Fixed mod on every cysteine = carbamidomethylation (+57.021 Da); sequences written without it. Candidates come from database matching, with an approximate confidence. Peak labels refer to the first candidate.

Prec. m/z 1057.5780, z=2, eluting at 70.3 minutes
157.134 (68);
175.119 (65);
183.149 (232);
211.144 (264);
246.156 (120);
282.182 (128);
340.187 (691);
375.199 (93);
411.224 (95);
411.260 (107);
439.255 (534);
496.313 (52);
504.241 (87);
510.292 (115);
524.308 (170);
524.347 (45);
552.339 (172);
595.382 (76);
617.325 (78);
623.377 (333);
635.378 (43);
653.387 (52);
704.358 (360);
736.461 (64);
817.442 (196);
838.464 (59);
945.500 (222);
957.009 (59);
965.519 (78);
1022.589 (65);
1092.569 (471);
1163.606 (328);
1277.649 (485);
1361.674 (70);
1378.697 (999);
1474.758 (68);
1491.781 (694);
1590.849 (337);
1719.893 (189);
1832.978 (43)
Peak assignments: 175.119 -> y1 +R, 246.156 -> y2 +A, 375.199 -> y3 +E, 504.241 -> y4 +E, 617.325 -> y5 +L, 704.358 -> y6 +S, 817.442 -> y7 +I, 945.500 -> y8 +Q, 1092.569 -> y9 +F, 1163.606 -> y10 +A, 1277.649 -> y11 +N, 1378.697 -> y12 +T, 1491.781 -> y13 +I, 1590.849 -> y14 +V, 1719.893 -> y15 +E, 1832.978 -> y16 +L, 965.519 -> y17++ +P, 282.182 -> b3 +ALP, 524.308 -> b5 +LE, 623.377 -> b6 +V, 736.461 -> b7 +I, 1022.589 -> b10 +TNA, 1361.674 -> y12-NH3, 1474.758 -> y13-NH3, 957.009 -> y17-NH3++, 157.134 -> a2, 496.313 -> a5, 595.382 -> a6, 183.149 -> internal LP-CO, 211.144 -> internal LP, 340.187 -> internal PLE, 439.255 -> internal PLEV, 552.339 -> internal PLEVI, 653.387 -> internal PLEVIT
Candidate: ALPLEVITNAFQISLEEAR - low / ALPLEVLTNAFQISLEEAR - low
These differ only by I and L, which have the same mass.
Observed mass: 2113.141 Da

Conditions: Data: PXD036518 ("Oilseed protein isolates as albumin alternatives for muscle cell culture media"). Peptides were generated by digestion with trypsin. Spectra were acquired by HCD fragmentation; the instrument was Orbitrap Exploris 480.